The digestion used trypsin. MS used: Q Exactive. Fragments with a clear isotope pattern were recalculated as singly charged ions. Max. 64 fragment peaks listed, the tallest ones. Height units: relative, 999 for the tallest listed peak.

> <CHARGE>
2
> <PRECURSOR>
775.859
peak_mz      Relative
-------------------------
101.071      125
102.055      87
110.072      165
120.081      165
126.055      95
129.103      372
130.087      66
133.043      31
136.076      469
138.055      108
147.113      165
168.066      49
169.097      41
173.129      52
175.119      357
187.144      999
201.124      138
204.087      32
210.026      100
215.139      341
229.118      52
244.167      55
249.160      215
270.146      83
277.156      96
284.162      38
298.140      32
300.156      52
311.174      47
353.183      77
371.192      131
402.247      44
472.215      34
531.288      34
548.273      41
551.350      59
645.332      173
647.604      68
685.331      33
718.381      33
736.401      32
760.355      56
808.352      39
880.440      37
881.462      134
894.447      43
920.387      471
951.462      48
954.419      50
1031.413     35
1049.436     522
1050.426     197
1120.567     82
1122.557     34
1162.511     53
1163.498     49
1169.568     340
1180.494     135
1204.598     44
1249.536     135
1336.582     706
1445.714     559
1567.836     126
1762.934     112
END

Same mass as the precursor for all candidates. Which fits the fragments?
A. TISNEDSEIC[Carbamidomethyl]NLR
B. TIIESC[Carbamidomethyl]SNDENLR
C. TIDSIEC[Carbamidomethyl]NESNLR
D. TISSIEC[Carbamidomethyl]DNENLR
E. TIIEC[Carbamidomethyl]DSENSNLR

Candidate D. Number of matched b and y ions: 5 for A, 6 for B, 4 for C, 11 for D and 4 for E.

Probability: 99%
Ion assignments: 175.119 -> y1, 402.247 -> y3, 531.288 -> y4, 645.332 -> y5, 760.355 -> y6, 920.387 -> y7, 1049.436 -> y8, 1162.511 -> y9, 1249.536 -> y10, 1336.582 -> y11, 215.139 -> b2, 1031.413 -> y8-H2O, 284.162 -> b3-H2O, 371.192 -> b4-H2O, 187.144 -> a2, 173.129 -> int. IS-CO, 201.124 -> int. IS, 102.055 -> imm E, 133.043 -> imm C(cam)